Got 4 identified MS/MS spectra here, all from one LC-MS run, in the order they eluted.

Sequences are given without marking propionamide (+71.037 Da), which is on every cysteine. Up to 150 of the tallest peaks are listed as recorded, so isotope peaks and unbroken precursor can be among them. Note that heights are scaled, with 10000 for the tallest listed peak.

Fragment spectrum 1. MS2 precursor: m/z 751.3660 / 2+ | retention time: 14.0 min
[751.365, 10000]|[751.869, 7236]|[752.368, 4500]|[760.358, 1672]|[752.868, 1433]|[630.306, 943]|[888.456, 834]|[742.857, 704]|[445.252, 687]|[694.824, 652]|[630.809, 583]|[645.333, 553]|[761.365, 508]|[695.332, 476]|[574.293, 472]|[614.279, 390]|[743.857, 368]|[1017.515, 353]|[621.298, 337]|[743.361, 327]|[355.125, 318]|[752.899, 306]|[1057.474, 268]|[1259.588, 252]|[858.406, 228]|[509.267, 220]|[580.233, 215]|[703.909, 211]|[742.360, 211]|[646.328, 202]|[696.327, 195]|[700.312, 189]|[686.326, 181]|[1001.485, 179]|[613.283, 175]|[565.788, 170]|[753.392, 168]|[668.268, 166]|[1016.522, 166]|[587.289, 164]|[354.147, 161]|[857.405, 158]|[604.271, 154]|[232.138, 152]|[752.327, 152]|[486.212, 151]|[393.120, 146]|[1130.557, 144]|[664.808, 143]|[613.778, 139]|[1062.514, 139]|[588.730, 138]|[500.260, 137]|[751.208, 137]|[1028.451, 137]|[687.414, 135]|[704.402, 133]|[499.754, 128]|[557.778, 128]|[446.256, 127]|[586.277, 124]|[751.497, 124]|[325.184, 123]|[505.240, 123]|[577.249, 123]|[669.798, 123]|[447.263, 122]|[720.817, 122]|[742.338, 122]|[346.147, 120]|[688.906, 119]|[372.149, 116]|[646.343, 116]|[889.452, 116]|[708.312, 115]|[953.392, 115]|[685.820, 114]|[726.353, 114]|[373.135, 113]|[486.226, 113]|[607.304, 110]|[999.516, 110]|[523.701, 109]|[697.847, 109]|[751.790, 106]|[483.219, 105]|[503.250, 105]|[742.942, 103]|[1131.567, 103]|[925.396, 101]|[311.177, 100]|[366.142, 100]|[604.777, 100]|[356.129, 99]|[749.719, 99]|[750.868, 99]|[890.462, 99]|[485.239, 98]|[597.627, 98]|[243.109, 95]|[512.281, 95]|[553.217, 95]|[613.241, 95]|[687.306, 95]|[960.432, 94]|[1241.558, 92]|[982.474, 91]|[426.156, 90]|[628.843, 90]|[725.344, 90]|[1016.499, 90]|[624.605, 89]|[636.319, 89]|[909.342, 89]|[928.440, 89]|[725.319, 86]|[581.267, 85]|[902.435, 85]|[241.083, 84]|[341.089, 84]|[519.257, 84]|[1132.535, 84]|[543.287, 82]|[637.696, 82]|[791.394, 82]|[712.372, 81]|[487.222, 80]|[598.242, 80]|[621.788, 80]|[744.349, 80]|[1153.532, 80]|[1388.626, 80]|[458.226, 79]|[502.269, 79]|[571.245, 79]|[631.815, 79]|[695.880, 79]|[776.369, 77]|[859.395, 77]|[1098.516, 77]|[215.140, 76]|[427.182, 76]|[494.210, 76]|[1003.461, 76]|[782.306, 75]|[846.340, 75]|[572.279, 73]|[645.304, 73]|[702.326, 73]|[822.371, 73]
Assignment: IEENQKDAENVGR (prob. 0.99)
Theoretical neutral mass: 1500.7168 Da; Backbone bonds with an ion: 11 of 12; Species: Homo sapiens
Ion assignments: parent²⁺ (751.365); parent²⁺ isotope (751.869); parent²⁺ 2nd isotope (752.368); y7 (760.358); parent²⁺ 3rd isotope (752.868); y11²⁺ (630.306); y8 (888.456); parent-NH3²⁺ (742.857); y4 (445.252); y12²⁺ (694.824); y11²⁺ isotope (630.809); y6 (645.333); y7 isotope (761.365); y12²⁺ isotope (695.332); y5 (574.293); b5 (614.279); parent-NH3²⁺ 2nd isotope (743.857); y11-H2O²⁺ (621.298); parent-NH3²⁺ isotope (743.361); int. EEN-H2O (355.125); b9 (1057.474); y11 (1259.588); b6 (742.360); y12-H2O²⁺ isotope (686.326); y10²⁺ (565.788); y9 (1016.522); b7 (857.405); y2 (232.138); y10 (1130.557); y9-H2O²⁺ isotope (500.260); y9-H2O²⁺ (499.754); y4 isotope (446.256); b10²⁺ (586.277); b10-H2O²⁺ (577.249); y7-H2O (742.338); int. ENQ (372.149); y8 isotope (889.452); y12-H2O²⁺ (685.820); int. EEN (373.135); b4 (486.226); y10 isotope (1131.567); int. EEN-H2O isotope (356.129); y8 2nd isotope (890.462); int. NQ (243.109); b6-NH3 (725.344); b8 (928.440); y11-NH3²⁺ (621.788); b10-H2O (1153.532); y12 (1388.626); a4 (458.226); a2 (215.140)

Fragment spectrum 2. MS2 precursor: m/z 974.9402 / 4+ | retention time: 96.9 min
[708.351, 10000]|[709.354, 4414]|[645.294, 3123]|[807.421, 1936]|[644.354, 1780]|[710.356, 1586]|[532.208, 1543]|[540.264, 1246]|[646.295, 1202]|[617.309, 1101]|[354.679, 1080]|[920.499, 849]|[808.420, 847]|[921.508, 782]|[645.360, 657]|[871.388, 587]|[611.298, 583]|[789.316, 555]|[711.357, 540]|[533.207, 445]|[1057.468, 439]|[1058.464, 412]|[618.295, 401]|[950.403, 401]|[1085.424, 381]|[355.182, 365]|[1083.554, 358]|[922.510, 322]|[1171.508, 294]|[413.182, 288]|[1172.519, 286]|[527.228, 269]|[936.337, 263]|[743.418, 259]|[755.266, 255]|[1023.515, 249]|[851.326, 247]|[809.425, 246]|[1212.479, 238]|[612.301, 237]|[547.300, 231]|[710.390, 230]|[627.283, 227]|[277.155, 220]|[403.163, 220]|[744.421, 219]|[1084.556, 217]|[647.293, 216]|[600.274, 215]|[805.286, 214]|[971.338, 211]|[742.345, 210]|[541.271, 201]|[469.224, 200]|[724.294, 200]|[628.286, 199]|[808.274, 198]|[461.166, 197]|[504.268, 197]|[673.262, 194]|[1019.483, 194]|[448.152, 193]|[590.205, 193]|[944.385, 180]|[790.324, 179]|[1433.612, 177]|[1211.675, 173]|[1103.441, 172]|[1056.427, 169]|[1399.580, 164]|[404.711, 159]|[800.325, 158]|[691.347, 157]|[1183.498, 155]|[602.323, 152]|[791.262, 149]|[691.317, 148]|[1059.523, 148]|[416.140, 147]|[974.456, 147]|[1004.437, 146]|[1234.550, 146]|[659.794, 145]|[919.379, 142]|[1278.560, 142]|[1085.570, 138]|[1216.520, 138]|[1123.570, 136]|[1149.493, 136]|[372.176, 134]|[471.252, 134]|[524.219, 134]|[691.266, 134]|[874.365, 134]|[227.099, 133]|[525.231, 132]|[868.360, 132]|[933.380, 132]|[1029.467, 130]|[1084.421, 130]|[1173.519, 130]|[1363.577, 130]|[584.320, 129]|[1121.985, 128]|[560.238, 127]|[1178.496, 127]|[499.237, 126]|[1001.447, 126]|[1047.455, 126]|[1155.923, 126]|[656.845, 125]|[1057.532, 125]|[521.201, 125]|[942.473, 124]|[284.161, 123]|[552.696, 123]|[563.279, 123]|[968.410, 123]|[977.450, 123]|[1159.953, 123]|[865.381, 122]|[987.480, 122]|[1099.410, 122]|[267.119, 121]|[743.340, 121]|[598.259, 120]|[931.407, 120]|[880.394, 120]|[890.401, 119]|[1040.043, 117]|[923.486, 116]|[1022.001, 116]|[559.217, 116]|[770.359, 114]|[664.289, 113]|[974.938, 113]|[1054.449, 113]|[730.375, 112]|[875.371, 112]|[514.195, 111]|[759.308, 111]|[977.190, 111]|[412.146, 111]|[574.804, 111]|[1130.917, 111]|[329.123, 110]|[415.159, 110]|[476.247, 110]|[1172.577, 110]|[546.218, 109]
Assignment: CVEELPEWNFDGSSTLQSEGSNSDMYLVPAAM[+15.9949]FR (prob. 0.90)
Theoretical neutral mass: 3895.7015 Da; Backbone bonds with an ion: 14 of 33; Species: Homo sapiens
Ion assignments: y6 (708.351); y6 isotope (709.354); b5 (645.294); y7 (807.421); y6-CH4SO (644.354); y6 2nd isotope (710.356); b4 (532.208); y4 (540.264); b5 isotope (646.295); y6²⁺ (354.679); y8 (920.499); y7 isotope (808.420); y8 isotope (921.508); y6-CH4SO isotope (645.360); b7 (871.388); y5 (611.298); int. PEWNFD (789.316); y6 3rd isotope (711.357); b4 isotope (533.207); b8 (1057.468); b8 isotope (1058.464); y6²⁺ isotope (355.182); y8 2nd isotope (922.510); b9 (1171.508); int. PEW (413.182); b9 isotope (1172.519); int. PEWN (527.228); y7-CH4SO (743.418); y7 2nd isotope (809.425); y5 isotope (612.301); y5-CH4SO (547.300); b5-H2O (627.283); int. YL (277.155); b3 (403.163); y7-CH4SO isotope (744.421); b5 2nd isotope (647.293); b6 (742.345); y4 isotope (541.271); y3 (469.224); int. NSDM (448.152); int. PEWNFD isotope (790.324); b11 (1433.612); y6-NH3 (691.317); int. EEL (372.176); a8 (1029.467); b9 2nd isotope (1173.519); y18-NH3²⁺ (1001.447); parent⁴⁺ (974.938); b4-H2O (514.195)

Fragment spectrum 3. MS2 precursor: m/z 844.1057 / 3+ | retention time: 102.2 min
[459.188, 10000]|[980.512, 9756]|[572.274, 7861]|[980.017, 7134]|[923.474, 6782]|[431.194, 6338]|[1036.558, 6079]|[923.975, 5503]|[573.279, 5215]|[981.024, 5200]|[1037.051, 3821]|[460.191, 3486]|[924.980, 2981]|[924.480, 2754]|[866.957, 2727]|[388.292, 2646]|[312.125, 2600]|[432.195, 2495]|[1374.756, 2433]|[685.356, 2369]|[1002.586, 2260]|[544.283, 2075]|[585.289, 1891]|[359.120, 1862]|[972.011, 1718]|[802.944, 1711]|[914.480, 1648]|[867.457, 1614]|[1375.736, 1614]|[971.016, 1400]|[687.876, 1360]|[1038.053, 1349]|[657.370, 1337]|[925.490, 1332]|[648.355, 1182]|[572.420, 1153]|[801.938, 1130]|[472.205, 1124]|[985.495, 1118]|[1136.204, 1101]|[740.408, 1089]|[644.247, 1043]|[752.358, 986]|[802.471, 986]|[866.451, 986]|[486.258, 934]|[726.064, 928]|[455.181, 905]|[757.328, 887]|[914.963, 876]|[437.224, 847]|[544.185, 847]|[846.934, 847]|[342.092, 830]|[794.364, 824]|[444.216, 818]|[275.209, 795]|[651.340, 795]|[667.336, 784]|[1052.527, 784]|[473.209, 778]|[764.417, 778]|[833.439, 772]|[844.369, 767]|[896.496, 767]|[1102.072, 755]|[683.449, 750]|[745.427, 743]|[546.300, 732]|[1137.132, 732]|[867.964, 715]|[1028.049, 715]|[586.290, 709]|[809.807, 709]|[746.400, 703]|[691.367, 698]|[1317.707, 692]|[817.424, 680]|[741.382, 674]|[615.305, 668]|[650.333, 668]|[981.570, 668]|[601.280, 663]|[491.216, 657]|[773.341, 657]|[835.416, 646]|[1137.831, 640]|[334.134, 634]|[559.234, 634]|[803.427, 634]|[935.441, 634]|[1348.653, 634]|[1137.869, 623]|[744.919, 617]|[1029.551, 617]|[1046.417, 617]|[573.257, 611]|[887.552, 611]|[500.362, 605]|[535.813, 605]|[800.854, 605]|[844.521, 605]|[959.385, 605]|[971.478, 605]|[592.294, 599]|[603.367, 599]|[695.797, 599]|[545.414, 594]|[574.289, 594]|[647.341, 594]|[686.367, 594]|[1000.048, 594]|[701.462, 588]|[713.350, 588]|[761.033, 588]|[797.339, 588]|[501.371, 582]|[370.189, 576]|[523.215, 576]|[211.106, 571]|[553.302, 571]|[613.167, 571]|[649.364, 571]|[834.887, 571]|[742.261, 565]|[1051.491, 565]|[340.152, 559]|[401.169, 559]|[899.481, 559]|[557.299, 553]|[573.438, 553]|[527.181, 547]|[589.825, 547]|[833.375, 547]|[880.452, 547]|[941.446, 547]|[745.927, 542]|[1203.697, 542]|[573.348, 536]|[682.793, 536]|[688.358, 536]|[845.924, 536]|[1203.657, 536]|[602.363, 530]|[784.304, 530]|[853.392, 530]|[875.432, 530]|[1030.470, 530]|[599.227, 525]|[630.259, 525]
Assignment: [-17.0265]-QEAFLLNEDLGDSLDSVEALLKK (prob. 0.99)
Theoretical neutral mass: 2529.2850 Da; Backbone bonds with an ion: 15 of 22; Species: Homo sapiens
Ion assignments: b4 (459.188); y18²⁺ isotope (980.512); b5 (572.274); y18²⁺ (980.017); y17²⁺ (923.474); a4 (431.194); y19²⁺ (1036.558); y17²⁺ isotope (923.975); b5 isotope (573.279); y19²⁺ isotope (1037.051); b4 isotope (460.191); y17²⁺ 3rd isotope (924.980); y17²⁺ 2nd isotope (924.480); y3 (388.292); b3 (312.125); a4 isotope (432.195); y13 (1374.756); b6 (685.356); y9 (1002.586); int. NED (359.120); y17-H2O²⁺ (914.480); y18-H2O²⁺ (971.016); y13²⁺ (687.876); y5 (572.420); y15²⁺ (801.938); int. LNED (472.205); y16²⁺ (866.451); y17-NH3²⁺ (914.963); y2 (275.209); b6-H2O (667.336); y6-H2O (683.449); y19-NH3²⁺ (1028.049); y12 (1317.707); y8 (887.552); y6 (701.462); y4 (501.371); int. DLGD (401.169)

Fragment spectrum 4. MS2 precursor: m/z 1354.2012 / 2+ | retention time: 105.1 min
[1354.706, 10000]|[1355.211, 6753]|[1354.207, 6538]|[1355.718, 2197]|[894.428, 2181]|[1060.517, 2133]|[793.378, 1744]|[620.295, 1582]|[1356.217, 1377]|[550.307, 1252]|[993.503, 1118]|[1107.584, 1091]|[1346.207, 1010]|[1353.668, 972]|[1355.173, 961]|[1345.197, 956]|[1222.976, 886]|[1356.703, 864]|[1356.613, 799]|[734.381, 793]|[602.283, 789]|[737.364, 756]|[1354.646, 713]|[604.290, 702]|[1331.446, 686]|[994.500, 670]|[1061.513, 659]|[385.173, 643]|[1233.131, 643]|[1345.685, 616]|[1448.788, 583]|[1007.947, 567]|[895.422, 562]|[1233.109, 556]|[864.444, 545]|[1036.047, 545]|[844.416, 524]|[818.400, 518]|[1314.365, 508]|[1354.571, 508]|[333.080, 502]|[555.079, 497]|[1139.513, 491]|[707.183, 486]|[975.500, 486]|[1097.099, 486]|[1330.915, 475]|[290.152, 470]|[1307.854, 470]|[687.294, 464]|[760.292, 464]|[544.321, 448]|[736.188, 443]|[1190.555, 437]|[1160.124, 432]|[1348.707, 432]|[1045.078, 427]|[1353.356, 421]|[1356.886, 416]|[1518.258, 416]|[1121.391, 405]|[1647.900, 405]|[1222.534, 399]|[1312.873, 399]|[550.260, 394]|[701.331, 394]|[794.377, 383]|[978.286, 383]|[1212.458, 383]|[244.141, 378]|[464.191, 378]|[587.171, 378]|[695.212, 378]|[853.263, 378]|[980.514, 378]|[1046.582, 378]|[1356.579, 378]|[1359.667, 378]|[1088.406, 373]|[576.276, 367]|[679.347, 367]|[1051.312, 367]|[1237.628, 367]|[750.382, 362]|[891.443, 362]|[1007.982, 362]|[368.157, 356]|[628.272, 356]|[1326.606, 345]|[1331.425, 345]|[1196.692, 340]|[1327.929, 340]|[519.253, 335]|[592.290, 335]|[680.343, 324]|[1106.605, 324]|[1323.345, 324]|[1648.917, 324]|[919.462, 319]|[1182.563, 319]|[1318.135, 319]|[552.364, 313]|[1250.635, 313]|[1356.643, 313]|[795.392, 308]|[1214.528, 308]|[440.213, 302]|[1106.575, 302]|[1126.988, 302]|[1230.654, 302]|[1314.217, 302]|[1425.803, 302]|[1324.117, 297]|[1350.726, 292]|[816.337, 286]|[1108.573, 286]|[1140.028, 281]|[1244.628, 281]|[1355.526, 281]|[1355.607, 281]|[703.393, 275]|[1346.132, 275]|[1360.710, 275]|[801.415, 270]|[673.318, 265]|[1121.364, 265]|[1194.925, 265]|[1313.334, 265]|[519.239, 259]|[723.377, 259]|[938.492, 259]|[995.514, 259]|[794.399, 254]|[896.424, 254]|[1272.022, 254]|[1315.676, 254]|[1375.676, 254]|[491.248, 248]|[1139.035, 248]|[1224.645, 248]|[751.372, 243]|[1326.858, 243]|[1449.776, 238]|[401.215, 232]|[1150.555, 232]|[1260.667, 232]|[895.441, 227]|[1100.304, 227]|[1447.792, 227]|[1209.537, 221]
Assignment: EIFETPTEISLVLELVTGGELFDR (prob. 0.99)
Theoretical neutral mass: 2706.4004 Da; Backbone bonds with an ion: 14 of 23; Species: Homo sapiens
Ion assignments: parent²⁺ isotope (1354.706); parent²⁺ 2nd isotope (1355.211); parent²⁺ (1354.207); parent²⁺ 3rd isotope (1355.718); y8 (894.428); b9 (1060.517); y7 (793.378); b5 (620.295); y4 (550.307); y9 (993.503); parent-H2O²⁺ (1345.197); b5-H2O (602.283); y9 isotope (994.500); b9 isotope (1061.513); y22²⁺ (1233.131); y19-NH3²⁺ (1036.047); b7 (818.400); y9-H2O (975.500); y2 (290.152); y12 (1348.707); y15 (1647.900); y7 isotope (794.377); y5 (679.347); b4 (519.253); y15 isotope (1648.917); y10 (1106.575); a4 (491.248); y22-NH3²⁺ (1224.645); y13 (1447.792)

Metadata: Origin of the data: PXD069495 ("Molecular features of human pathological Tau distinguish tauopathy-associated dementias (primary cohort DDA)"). Source species: Homo sapiens. Peptides were generated by digestion with trypsin. Source instrument: timsTOF Pro.